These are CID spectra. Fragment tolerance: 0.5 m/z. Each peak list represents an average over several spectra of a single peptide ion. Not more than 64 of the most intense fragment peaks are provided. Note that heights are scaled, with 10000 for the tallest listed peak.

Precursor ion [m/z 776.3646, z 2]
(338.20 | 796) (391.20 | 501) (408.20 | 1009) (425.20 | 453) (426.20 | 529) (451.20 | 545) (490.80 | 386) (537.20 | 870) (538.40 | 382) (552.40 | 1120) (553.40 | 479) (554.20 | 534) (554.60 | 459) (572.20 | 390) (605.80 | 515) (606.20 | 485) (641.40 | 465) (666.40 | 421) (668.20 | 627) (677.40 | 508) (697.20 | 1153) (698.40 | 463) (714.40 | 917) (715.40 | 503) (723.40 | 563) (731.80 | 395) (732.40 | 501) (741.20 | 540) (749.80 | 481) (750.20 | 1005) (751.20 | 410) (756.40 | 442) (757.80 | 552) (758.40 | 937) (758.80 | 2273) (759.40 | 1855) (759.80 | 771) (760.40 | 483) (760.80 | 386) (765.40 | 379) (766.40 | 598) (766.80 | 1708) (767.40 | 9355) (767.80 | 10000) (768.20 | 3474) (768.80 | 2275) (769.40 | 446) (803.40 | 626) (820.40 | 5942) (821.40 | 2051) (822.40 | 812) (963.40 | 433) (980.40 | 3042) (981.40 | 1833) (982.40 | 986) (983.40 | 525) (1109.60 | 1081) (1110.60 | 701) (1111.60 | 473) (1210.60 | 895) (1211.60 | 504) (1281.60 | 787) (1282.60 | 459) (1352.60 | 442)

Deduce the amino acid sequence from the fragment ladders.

With m/z 776.3646 and charge 2+, the precursor has a neutral mass of 1550.715 Da.

In the y series, reading runs from the C-terminus and begins at water plus a proton (19.018):
y2 338.20: +319.18 = a gap, perhaps R + Y
y3 451.20: +113.00 = L/I
y4 552.40: +101.20 = T
y5 666.40: +114.00 = N
y6 723.40: +57.00 = G
y7 820.40: +97.00 = P
y(n) 980.40: +160.00 = a gap, perhaps C + G
y(n) 1109.60: +129.20 = E
y(n) 1210.60: +101.00 = T
y(n) 1281.60: +71.00 = A
y(n) 1352.60: +71.00 = A
From the final y ion to the whole peptide (MH+): 199.12 = a gap, perhaps A + K/Q

b ladder, read from the N-terminal end, beginning with a proton (1.007):
b(n) 572.20: +571.19 = a gap (residues unknown)
b(n) 732.40: +160.20 = a gap, perhaps C + G

Result: [199.12]AATE[160.20]PGNTL[319.18], incomplete where a mass is shown. Each L may be isoleucine.

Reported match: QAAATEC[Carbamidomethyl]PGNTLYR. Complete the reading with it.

The gap of 199.12 is QA, calculated 199.096.
The gap of 160.20 is C[Carbamidomethyl], calculated 160.031.
The gap of 319.18 is YR, calculated 319.164.
Total: 1550.715 Da calculated, 1550.715 Da from the precursor.

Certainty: firm
Ions assigned: 338.20 -> y2 | 425.20 -> b5-H2O | 426.20 -> b5-NH3 | 451.20 -> y3 | 490.80 -> y8^2+ | 552.40 -> y4 | 553.40 -> y4 isotope | 554.20 -> b6-H2O | 572.20 -> b6 | 605.80 -> y10^2+ | 641.40 -> y11^2+ | 666.40 -> y5 | 714.40 -> b7-H2O | 723.40 -> y6 | 732.40 -> b7 | 767.80 -> p-H2O^2+ | 803.40 -> y7-NH3 | 820.40 -> y7 | 821.40 -> y7 isotope | 963.40 -> y8-NH3 | 980.40 -> y8 | 981.40 -> y8 isotope | 1109.60 -> y9 | 1110.60 -> y9 isotope | 1210.60 -> y10 | 1211.60 -> y10 isotope | 1281.60 -> y11 | 1282.60 -> y11 isotope | 1352.60 -> y12